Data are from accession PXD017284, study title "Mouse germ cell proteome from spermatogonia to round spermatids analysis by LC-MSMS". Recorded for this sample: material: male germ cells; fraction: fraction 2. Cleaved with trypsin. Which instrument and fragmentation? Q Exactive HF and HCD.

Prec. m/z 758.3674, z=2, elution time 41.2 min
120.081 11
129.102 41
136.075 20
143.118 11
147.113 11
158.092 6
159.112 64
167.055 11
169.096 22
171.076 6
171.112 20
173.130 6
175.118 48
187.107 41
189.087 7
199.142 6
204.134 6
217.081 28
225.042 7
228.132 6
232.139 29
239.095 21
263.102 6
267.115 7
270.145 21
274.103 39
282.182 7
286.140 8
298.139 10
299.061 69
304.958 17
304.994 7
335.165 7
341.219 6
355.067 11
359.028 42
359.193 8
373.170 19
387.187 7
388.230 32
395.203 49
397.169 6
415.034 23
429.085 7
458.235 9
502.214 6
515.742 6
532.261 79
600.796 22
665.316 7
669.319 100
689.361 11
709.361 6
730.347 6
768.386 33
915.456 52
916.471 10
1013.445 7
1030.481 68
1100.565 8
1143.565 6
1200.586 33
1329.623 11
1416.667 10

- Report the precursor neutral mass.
  It comes to 1514.720 Da, via (m/z − 1.00728) × 2.

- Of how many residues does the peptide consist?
  Residue count: 13.

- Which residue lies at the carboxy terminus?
  R, arginine.

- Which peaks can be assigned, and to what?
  [(175.118, "y(1) +R"), (232.139, "y(2) +G"), (395.203, "y(3) +Y"), (532.261, "y(4) +H"), (669.319, "y(5) +H"), (768.386, "y(6) +V"), (915.456, "y(7) +F"), (458.235, "y(7)^2"), (1030.481, "y(8) +D"), (515.742, "y(8)^2"), (1143.565, "y(9) +I"), (1200.586, "y(10) +G"), (600.796, "y(10)^2"), (1329.623, "y(11) +E"), (665.316, "y(11)^2"), (1416.667, "y(12) +S"), (187.107, "b(2) +VS"), (373.170, "b(4) +EG"), (158.092, "y(1)-17"), (1013.445, "y(8)-17"), (169.096, "b(2)-18"), (298.139, "b(3)-18"), (159.112, "a(2)"), (143.118, "internal GI-28"), (171.112, "internal GI"), (189.087, "internal SE-28"), (217.081, "internal SE"), (263.102, "internal DF"), (274.103, "internal SEG"), (286.140, "internal GID"), (387.187, "internal SEGI"), (120.081, "immonium F"), (136.075, "immonium Y")]

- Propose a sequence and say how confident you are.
  VSEGIDFVHHYGR (confidence 99%)

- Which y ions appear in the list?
  y1, y2, y3, y4, y5, y6, y7, y8, y9, y10, y11 and y12.